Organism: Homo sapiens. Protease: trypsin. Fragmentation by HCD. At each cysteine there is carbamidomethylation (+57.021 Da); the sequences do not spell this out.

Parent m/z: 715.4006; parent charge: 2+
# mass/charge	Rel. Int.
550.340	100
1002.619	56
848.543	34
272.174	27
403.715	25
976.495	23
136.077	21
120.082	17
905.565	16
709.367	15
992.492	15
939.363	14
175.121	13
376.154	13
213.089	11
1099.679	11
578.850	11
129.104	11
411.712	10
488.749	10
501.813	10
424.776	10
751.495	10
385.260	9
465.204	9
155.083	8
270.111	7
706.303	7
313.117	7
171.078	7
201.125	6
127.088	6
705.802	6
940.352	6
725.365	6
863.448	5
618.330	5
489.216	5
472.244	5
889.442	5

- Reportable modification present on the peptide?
  No, none to report.

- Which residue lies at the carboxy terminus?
  Arginine [R].

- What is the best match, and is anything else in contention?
  1. GDTGPPGPPGLVIPR, probability 99%

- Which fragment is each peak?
  127.088: internal GP-CO; 155.083: internal GP; 175.121: y1; 272.174: y2; 313.117: b4-H2O; 385.260: y3; 424.776: y8 2+; 501.813: y10 2+; 550.340: y11 2+; 578.850: y12 2+; 751.495: y7; 848.543: y8; 905.565: y9; 1002.619: y10; 1099.679: y11

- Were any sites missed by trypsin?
  Missed sites: 0.

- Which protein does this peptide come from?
  Collagen alpha-5(IV) chain (COL4A5, P29400), residues 334 to 348.